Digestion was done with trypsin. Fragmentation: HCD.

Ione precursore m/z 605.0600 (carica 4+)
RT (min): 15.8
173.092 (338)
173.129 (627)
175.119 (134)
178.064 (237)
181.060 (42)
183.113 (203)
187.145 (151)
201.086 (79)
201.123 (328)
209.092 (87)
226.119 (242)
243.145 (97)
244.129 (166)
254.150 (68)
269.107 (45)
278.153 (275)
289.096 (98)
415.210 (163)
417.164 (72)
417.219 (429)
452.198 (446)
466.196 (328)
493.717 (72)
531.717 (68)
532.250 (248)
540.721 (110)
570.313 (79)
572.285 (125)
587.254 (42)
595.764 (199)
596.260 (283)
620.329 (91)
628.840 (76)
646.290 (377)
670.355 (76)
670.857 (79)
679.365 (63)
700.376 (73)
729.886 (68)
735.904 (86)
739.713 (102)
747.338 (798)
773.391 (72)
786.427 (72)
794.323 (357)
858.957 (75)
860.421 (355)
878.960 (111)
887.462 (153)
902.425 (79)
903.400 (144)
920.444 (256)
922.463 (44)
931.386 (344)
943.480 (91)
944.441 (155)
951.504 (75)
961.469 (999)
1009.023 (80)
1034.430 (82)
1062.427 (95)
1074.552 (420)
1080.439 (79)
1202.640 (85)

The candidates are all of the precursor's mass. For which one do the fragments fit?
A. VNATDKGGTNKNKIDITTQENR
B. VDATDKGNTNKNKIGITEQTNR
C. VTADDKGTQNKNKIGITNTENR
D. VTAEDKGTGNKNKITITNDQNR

The answer is D, VTAEDKGTGNKNKITITNDQNR.

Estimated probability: 90%
Peak labels:
175.119,y1
417.219,y3
532.250,y4
646.290,y5
747.338,y6
860.421,y7
961.469,y8
1074.552,y9
1202.640,y10
858.957,y15²⁺
887.462,y16²⁺
951.504,y17²⁺
1009.023,y18²⁺
739.713,y20³⁺
773.391,y21³⁺
201.123,b2
944.441,y8-NH3
183.113,b2-H2O
254.150,b3-H2O
173.129,a2
173.092,int. TA
201.086,int. AE
243.145,int. NK
244.129,int. DK
417.164,int. TAED